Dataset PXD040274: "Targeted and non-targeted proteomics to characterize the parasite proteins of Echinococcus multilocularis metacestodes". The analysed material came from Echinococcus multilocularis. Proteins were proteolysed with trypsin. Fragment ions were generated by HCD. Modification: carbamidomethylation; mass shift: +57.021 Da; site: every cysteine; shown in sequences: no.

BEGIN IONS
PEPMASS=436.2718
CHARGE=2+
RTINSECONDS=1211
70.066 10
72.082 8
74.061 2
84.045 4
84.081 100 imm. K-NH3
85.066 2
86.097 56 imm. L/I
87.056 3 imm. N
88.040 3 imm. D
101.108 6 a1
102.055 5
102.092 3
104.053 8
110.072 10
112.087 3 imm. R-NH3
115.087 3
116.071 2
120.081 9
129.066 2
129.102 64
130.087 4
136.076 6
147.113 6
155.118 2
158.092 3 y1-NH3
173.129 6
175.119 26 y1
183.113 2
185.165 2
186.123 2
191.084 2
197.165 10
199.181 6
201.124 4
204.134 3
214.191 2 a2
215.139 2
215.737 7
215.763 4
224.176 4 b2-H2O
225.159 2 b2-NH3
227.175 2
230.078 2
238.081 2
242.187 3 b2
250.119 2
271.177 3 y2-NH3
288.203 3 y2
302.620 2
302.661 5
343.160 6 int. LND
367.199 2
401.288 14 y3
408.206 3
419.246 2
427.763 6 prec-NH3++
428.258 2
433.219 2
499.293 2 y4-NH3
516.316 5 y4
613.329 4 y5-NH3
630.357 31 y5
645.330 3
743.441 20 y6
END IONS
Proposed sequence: KLNDLIR
Confidence: 98%
Formula: C38H70N12O11; Calculated mass: 870.5287 Da; Precursor mass error: +0.4 ppm; Bonds covered: 6 of 6; Precursor neutral mass: 870.529 Da; Order not shown by the fragments: none